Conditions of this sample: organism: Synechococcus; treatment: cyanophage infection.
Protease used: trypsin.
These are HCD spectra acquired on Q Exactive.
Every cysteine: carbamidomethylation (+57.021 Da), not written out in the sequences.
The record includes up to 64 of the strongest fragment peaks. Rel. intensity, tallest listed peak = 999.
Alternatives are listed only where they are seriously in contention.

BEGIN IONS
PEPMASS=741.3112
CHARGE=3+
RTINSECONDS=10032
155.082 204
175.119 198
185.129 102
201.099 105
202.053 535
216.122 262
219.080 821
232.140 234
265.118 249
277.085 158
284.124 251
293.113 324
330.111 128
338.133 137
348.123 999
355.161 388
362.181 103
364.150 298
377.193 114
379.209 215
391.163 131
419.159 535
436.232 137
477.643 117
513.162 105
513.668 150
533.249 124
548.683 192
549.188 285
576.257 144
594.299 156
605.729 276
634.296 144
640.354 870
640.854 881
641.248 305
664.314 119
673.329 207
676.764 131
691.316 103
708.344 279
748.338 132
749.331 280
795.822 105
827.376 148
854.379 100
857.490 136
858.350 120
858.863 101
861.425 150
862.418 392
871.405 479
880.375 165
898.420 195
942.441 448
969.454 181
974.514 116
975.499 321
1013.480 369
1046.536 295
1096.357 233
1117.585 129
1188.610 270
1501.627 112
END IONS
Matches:
#1 AM[+15.9949]EAPAAGDAAALAAYNNTFGR and an iron(III) ion in place of three protons (+52.911 Da), position not fixed by the fragments (0.90)
Fragment annotation: 348.12 = b3, 219.08 = b2, 419.16 = b4, 871.41 = y7, 942.44 = y8, 355.16 = b4-CH4SO, 1013.48 = y9, 708.34 = y6, 284.12 = b3-CH4SO, 232.14 = y2, 1096.36 = b12, 379.21 = y3, 155.08 = b2-CH4SO, 175.12 = y1, 594.30 = y5, 391.16 = a4, 330.11 = b3-H2O, 691.32 = y6-NH3, 362.18 = y3-NH3, 854.38 = y7-NH3